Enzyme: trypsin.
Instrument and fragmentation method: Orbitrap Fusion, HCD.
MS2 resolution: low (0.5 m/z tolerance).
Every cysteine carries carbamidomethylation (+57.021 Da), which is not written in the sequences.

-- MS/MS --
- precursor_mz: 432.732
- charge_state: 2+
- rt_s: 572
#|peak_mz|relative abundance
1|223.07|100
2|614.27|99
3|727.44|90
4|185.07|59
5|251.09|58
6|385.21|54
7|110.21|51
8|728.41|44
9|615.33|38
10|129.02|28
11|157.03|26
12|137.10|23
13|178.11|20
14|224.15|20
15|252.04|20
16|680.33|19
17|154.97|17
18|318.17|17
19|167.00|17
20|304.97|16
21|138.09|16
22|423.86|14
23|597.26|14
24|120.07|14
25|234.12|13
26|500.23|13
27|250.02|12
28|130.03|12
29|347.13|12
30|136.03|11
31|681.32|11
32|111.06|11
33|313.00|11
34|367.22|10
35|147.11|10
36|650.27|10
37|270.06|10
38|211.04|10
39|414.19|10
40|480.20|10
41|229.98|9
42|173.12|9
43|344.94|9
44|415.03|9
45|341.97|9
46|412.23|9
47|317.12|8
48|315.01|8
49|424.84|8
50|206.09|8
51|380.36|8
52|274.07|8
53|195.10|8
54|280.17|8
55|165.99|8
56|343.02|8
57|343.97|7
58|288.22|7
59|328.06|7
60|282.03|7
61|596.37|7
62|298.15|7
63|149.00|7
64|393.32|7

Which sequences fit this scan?
#1 HLNDSLR[Label:13C(6)15N(4)] [very high, 99%]

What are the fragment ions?
185.07 is y1, 223.07 is a2, 251.09 is b2, 280.17 is y2-H2O, 298.15 is y2, 347.13 is b3-H2O, 367.22 is y3-H2O, 385.21 is y3, 423.86 is precursor-H2O(2+), 480.20 is b4, 500.23 is y4, 596.37 is y5-H2O, 597.26 is y5-NH3, 614.27 is y5, 615.33 is y5+i, 680.33 is b6, 681.32 is b6+i, 727.44 is y6, 728.41 is y6+i

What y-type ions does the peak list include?
y1, y2, y3, y4, y5 and y6.

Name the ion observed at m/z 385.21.
The peak at m/z 385.21 is y3: the last 3 residues (SLR), charge 1+.

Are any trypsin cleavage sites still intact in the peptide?
Zero.

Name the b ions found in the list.
b2, b4 and b6.